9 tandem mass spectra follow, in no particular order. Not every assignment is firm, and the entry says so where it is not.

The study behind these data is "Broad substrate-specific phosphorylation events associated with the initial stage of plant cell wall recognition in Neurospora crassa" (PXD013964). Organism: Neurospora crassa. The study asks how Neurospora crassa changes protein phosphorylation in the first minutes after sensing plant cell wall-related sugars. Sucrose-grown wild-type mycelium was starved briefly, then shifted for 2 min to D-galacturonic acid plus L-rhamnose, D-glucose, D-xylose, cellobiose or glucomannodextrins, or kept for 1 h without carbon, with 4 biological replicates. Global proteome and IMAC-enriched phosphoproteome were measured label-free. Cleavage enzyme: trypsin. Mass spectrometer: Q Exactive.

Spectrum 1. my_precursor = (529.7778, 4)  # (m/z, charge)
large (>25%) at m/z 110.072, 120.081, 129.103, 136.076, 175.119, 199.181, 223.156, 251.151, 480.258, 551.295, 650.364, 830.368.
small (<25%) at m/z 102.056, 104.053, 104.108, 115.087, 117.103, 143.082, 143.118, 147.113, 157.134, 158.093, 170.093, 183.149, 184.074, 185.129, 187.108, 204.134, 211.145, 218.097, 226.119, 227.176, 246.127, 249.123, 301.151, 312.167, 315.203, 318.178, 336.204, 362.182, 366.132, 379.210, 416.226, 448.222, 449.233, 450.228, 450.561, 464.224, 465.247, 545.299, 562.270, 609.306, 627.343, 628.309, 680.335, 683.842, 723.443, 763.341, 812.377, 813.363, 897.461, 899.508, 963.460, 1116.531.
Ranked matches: {"HLVDREFPEKDVVATFGR isolated at M+1": "99%"}
Share of listed intensity explained: 41%
Protein match: 12-oxophytodienoate reductase 1 (mig-3, Q7RWB4)
Residues whose order the peaks leave open: H1-L2, V3-D4, R5-F7, P8-D11, F16-G17
Peak labels: 102.06: E immonium, 110.07: H immonium, 120.08: F immonium, 158.09: y1-NH3, 175.12: y1, 223.16: a2, 249.12: int TF, 251.15: b2, 362.18: y3-NH3, 379.21: y3, 449.23: b7²⁺, 465.25: b4, 480.26: y4, 551.30: y5, 650.36: y6, 683.84: b11²⁺, 897.46: b7

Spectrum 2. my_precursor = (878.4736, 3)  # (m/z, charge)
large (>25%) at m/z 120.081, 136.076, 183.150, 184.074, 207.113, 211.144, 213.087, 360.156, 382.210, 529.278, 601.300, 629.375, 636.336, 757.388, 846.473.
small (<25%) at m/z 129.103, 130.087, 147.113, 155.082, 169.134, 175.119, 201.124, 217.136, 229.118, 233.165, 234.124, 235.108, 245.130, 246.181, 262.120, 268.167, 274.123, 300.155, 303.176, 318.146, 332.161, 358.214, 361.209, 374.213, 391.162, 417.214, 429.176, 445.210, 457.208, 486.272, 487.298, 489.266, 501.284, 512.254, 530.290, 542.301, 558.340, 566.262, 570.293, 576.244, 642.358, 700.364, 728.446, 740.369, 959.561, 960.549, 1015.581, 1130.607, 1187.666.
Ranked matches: {"SFPDFPIPGINFIDILPLFQDVK isolated at M+1": "80%", "SFPDFPIPGIN[Deamidated]FIDILPLFQDVK": "10%"}
Protein match: adenine phosphoribosyltransferase (NCU02090, Q7SCM0)
Peak labels under the best match: 120.08: F immonium, 129.10: y1-H2O, 130.09: y1-NH3, 147.11: y1, 207.11: a2, 235.11: b2, 246.18: y2, 268.17: int IPG, 332.16: b3, 358.21: int FPI, 360.16: int FPD, 361.21: y3, 382.21: int PGIN, 391.16: int FQD, 429.18: b4-H2O, 457.21: int PDFP, 486.27: int PLFQ, 489.27: y4, 529.28: int PGINF, 570.29: int PDFPI, 576.24: b5-H2O, 601.30: int PLFQD, 636.34: y5, 642.36: int PGINFI, 700.36: int PLFQDV, 846.47: y7, 959.56: y8, 1187.67: y10

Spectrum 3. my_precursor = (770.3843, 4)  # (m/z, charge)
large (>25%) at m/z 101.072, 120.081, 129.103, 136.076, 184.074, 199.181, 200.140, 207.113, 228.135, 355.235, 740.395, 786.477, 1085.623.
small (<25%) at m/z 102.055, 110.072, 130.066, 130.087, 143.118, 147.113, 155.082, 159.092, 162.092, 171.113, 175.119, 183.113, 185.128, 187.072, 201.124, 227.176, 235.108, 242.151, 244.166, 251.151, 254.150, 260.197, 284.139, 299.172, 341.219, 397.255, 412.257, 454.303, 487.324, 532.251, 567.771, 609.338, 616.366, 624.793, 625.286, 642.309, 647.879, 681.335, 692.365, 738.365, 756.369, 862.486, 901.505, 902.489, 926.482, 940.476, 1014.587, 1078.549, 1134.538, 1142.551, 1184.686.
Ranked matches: {"SFNPWNSAAHGLEAINLISEGIM[Oxidation]PDHLK isolated at M+1": "65%", "SFN[Deamidated]PWNSAAHGLEAINLISEGIM[Oxidation]PDHLK": "10%", "SFNPWN[Deamidated]SAAHGLEAINLISEGIM[Oxidation]PDHLK": "5%", "SFNPWNSAAHGLEAIN[Deamidated]LISEGIM[Oxidation]PDHLK": "5%"}
Protein match: Nucleolar protein 56 (NCU06943, Q7S0H3)
Peak labels under the best match: 102.06: E immonium, 110.07: H immonium, 120.08: F immonium, 129.10: y1-H2O, 130.09: y1-NH3, 147.11: y1, 159.09: W immonium, 207.11: a2, 235.11: b2, 260.20: y2, 299.17: int AIN, 341.22: int INL, 397.26: y3, 412.26: int AINL, 454.30: int INLI, 609.34: y5, 738.37: y6-H2O, 756.37: y6, 926.48: y8, 1078.55: y10-CH4SO, 1142.55: y10

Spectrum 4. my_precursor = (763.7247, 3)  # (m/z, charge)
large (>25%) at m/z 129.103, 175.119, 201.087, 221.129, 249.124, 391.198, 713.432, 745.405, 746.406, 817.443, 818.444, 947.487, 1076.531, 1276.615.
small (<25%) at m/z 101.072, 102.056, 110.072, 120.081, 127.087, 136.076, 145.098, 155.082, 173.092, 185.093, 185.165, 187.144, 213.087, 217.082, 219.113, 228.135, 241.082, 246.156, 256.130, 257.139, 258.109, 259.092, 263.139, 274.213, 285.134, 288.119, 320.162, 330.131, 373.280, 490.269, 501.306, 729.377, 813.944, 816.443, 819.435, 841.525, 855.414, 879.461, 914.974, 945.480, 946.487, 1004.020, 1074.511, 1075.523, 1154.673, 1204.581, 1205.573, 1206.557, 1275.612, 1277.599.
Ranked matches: {"ATTDAAMTLEEGQQKPTGILGR isolated at M+1": "90%"}
Share of listed intensity explained: 16%
Protein match: Pal1-domain-containing protein (NCU00687, Q7SHW7)
Residues whose order the peaks leave open: A1-T2, T3-A5, T8-E11, G12-Q14, P16-G21
Peak labels: 101.07: Q immonium, 102.06: E immonium, 145.10: a2, 155.08: b2-H2O, 173.09: b2, 175.12: y1, 256.13: b3-H2O, 713.43: y7, 813.94: y15²⁺, 841.53: y8, 879.46: y16²⁺, 914.97: y17²⁺, 1154.67: y11

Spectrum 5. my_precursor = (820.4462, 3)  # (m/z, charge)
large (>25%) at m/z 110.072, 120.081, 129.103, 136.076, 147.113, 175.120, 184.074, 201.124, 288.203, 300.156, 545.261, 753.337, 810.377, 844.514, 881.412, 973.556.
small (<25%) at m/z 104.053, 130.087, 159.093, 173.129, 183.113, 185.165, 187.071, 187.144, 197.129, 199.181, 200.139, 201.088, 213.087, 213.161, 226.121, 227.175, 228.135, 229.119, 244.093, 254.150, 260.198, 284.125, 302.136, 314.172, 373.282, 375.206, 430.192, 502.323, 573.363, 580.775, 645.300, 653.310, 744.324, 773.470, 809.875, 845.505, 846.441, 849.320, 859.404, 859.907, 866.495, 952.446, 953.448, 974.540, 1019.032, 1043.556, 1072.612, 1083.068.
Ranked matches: {"ADIIFN[Deamidated]ILSNDAVVEASIAEILK": "45%", "ADIIFNILSN[Deamidated]DAVVEASIAEILK": "35%", "ADIIFNILSNDAVVEASIAEILK isolated at M+1": "5%"}
Protein match: 6-phosphogluconate dehydrogenase 2 (NCU11370, A7UX45)
Peak labels under the best match: 120.08: F immonium, 129.10: y1-H2O, 130.09: y1-NH3, 147.11: y1, 187.07: b2, 187.14: y3²⁺, 260.20: y2, 300.16: b3, 314.17: int IAE, 373.28: y3, 430.19: int LSND, 502.32: y4, 573.36: y5, 773.47: y7, 844.51: y8, 973.56: y9, 1072.61: y10

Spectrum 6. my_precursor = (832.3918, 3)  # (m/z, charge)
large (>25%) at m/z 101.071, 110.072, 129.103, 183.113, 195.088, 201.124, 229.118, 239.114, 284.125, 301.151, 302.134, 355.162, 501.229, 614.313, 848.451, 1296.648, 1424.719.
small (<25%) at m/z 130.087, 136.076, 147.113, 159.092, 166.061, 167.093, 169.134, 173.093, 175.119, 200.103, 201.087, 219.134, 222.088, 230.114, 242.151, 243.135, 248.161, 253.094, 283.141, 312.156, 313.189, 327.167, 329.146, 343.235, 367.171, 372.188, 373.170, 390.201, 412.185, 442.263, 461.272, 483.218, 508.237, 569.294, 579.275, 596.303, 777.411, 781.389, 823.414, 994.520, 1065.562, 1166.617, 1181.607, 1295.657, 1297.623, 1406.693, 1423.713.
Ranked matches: {"LDGSQTWSVSHDGYLASTQNVTK isolated at M+1": "75%", "LDGSQ[Deamidated]TWSVSHDGYLASTQNVTK": "10%"}
Protein match: Altered inheritance of mitochondria protein 24, mitochondrial (NCU04645, Q1K6G9)
Peak labels under the best match: 101.07: Q immonium, 110.07: H immonium, 129.10: y1-H2O, 130.09: y1-NH3, 136.08: Y immonium, 147.11: y1, 159.09: W immonium, 201.12: a2, 229.12: b2, 248.16: y2, 355.16: b4-H2O, 373.17: b4, 461.27: y4, 483.22: b5-H2O, 501.23: b5, 777.41: y7, 848.45: y8, 1181.61: y11, 1296.65: y12

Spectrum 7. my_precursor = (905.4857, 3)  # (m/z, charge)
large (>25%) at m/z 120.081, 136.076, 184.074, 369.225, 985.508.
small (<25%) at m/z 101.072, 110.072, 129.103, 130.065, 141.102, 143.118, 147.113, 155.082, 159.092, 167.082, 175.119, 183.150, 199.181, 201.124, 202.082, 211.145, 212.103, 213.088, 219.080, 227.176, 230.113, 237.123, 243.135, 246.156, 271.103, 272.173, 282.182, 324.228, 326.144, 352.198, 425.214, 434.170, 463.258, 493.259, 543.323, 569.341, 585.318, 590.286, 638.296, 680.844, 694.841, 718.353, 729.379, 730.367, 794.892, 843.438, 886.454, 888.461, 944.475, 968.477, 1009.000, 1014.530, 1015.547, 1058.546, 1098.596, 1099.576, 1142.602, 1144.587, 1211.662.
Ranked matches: {"LREWPGFC[Carbamidomethyl]TQLLLIPGLQNTEAR isolated at M+2": "99%"}
Share of listed intensity explained: 41%
Protein match: General negative regulator of transcription subunit 1 (NCU04766, Q7S687)
Residues whose order the peaks leave open: L1-W4, P5-F7, C8-Q10, G16-L17, N19-E21
Peak labels: 101.07: Q immonium, 120.08: F immonium, 159.09: W immonium, 175.12: y1, 230.11: y4-NH3²⁺, 246.16: y2, 324.23: int LIP, 493.26: y9²⁺, 585.32: b4, 590.29: y5, 638.30: b10²⁺, 694.84: b11²⁺, 718.35: y6, 886.45: b7, 888.46: y8, 968.48: y9-NH3, 985.51: y9, 1098.60: y10, 1211.66: y11

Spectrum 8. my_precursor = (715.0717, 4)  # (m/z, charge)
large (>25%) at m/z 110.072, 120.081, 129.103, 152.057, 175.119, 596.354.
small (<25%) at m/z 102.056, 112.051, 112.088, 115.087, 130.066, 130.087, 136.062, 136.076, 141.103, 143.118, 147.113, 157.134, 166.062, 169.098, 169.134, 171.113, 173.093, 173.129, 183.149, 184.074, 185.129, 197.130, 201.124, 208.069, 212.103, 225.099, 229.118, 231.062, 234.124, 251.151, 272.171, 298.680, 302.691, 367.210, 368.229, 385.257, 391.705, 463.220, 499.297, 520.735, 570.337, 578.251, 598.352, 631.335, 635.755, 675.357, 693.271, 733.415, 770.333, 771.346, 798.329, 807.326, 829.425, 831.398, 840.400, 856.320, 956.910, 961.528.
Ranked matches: {"LGYRNS[Phospho]HDDDDDIDLADLHPNPLR isolated at M+1": "95%"}
Share of listed intensity explained: 58%
Protein match: Uncharacterized protein (NCU08006, Q7SAN5)
Residues whose order the peaks leave open: L1-G2, Y3-D14, L15-A16, D17-L18, P22-L23
Peak labels: 110.07: H immonium, 112.09: R-NH3 immonium, 136.08: Y immonium, 143.12: a2, 157.13: int LA-CO, 171.11: b2, 175.12: y1, 185.13: int LA, 201.12: int DI-CO, 212.10: int PN, 229.12: int DI, 231.06: int DD, 251.15: int LH, 298.68: y5²⁺, 367.21: y6²⁺, 368.23: y3-NH3, 385.26: y3, 463.22: b8-H3PO4²⁺, 499.30: y4, 520.74: b9-H3PO4²⁺, 578.25: b10-H3PO4²⁺, 596.35: y5, 635.76: b11-H3PO4²⁺, 693.27: b12-H3PO4²⁺, 733.42: y6, 807.33: b14-H3PO4²⁺, 856.32: b14²⁺, 956.91: b17-H3PO4²⁺, 961.53: y8

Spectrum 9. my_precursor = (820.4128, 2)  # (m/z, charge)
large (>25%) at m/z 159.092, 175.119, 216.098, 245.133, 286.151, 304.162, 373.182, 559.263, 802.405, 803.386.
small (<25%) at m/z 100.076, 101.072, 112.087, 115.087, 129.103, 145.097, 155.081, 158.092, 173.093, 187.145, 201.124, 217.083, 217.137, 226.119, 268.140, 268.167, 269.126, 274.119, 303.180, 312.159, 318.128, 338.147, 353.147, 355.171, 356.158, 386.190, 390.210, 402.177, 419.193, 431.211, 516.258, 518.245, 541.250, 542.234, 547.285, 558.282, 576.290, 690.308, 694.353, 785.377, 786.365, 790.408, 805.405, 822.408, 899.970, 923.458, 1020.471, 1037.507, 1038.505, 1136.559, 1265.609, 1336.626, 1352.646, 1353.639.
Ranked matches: {"ATISEVNTQFKDER isolated at M+2": "99%"}
Share of listed intensity explained: 42%
Protein match: ATPase get3 (get3, Q870U4)
Residues whose order the peaks leave open: A1-T2
Peak labels: 101.07: Q immonium, 112.09: R-NH3 immonium, 145.10: a2, 155.08: b2-H2O, 158.09: y1-NH3, 173.09: b2, 175.12: y1, 268.17: b3-H2O, 286.15: y2-H2O, 304.16: y2, 419.19: y3, 431.21: int TISE, 547.29: y4, 694.35: y5, 822.41: y6, 923.46: y7, 1020.47: y8-NH3, 1037.51: y8, 1038.51: y8 isotope, 1136.56: y9, 1265.61: y10, 1352.65: y11, 1353.64: y11 isotope